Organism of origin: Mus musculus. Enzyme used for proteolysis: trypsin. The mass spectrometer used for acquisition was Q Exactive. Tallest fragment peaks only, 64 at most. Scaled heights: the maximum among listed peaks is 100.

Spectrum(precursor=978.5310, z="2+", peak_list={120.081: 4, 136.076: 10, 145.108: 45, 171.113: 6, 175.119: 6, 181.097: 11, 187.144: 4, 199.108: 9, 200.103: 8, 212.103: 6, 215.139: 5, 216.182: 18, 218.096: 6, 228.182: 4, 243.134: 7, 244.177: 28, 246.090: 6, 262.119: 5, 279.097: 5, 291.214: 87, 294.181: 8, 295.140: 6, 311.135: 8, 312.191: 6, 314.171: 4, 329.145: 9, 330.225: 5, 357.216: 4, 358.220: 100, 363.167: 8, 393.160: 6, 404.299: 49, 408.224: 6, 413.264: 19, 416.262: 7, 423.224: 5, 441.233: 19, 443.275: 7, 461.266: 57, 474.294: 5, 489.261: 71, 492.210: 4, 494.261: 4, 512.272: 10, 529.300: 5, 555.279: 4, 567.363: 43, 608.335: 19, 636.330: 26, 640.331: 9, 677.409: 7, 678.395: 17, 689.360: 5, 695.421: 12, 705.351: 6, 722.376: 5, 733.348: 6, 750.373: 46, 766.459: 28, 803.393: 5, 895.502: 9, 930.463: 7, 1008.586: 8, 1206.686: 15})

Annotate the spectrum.
- imm. F, 120.081
- imm. Y, 136.076
- whole tag, 145.108
- internal-PT-CO, 171.113
- internal-PT-H2O, 181.097
- internal-TL-CO, 187.144
- internal-PT, 199.108
- internal-AQ, 200.103
- internal-NP, 212.103
- internal-TL, 215.139
- a(1), 216.182
- internal-NM-CO, 218.096
- internal-LE, 243.134
- b(1), 244.177
- internal-NM, 246.090
- internal-FN, 262.119
- y(1), 291.214
- internal-PTL-H2O, 294.181
- internal-EAQ-H2O, 311.135
- internal-PTL, 312.191
- internal-LEA, 314.171
- internal-EAQ, 329.145
- a(2), 330.225
- b(2), 358.220
- internal-AQY, 363.167
- internal-NMF, 393.160
- y(2), 404.299
- internal-PTLE, 441.233
- a(3), 461.266
- b(3), 489.261
- internal-EAQY, 492.210
- internal-PTLEA, 512.272
- y(3), 567.363
- a(4), 608.335
- b(4), 636.330
- internal-PTLEAQ, 640.331
- y(4)-H2O, 677.409
- y(4)-NH3, 678.395
- y(4), 695.421
- a(5), 722.376
- b(5)-NH3, 733.348
- b(5), 750.373
- y(5), 766.459
- y(6), 895.502
- b(7)-H2O, 930.463
- y(7), 1008.586
- y(9), 1206.686

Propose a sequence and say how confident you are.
{"[+144.1021]-VNMFNPTLEAQYIK[+144.1021]": "99%"}

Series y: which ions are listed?
y1, y2, y3, y4, y5, y6, y7 and y9.

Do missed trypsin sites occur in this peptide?
No missed cleavages.

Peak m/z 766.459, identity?
The peak at m/z 766.459 is the ion y(5), which here means the last 5 residues (AQYIK), charge 1+.